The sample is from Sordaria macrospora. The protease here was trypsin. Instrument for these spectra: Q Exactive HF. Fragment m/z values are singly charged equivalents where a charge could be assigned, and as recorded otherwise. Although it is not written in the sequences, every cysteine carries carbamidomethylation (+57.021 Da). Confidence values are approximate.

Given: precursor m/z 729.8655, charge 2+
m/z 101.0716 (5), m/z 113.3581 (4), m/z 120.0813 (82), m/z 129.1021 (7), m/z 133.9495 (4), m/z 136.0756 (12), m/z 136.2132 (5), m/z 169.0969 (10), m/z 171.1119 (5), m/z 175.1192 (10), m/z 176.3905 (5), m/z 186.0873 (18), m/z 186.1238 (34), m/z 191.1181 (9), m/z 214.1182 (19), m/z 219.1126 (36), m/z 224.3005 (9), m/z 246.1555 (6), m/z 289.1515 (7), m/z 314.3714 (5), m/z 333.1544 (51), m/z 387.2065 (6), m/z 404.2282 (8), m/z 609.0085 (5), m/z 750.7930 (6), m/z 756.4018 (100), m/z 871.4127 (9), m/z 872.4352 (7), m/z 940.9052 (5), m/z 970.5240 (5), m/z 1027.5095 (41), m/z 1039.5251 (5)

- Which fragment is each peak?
  y1 175.1192, y2 246.1555, y7 756.4018, y8 871.4127, y10 1027.5095, b2 219.1126, b3 333.1544, a2 191.1181, AN internal 186.0873, NV-CO internal 186.1238, NV internal 214.1182, imm(Q) 101.0716, imm(F) 120.0813

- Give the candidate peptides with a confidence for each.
  FANVGVDPVGQEAR
Conf.: fairly high

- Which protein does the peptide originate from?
  Translation initiation factor eIF2B subunit alpha (SMACR_01798, A0A8S9A2V9), residues 322 to 335.

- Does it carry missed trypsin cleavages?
  Missed cleavages: none.